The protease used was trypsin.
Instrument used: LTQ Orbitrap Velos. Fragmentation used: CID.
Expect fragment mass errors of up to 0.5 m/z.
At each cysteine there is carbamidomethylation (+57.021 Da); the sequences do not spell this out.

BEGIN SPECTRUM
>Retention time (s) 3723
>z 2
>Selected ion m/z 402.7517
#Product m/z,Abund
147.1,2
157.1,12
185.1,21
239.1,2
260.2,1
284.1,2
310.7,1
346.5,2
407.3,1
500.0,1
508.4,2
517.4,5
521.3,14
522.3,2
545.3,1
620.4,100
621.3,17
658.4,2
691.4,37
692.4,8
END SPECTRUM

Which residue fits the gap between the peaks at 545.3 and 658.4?
Peak-to-peak difference 113.1; matches leucine or isoleucine (L/I), residue mass 113.1.

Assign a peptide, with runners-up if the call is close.
IAVNFIK
How sure: very strong
Alternatives: none

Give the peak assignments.
157.1 -> a2 | 185.1 -> b2 | 260.2 -> y2 | 407.3 -> y3 | 517.4 -> a5 | 521.3 -> y4 | 522.3 -> y4 M+1 | 545.3 -> b5 | 620.4 -> y5 | 621.3 -> y5 M+1 | 658.4 -> b6 | 691.4 -> y6 | 692.4 -> y6 M+1

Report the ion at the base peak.
m/z: 620.4 | Ion: y5 | Description: the last 5 residues (VNFIK), charge 1+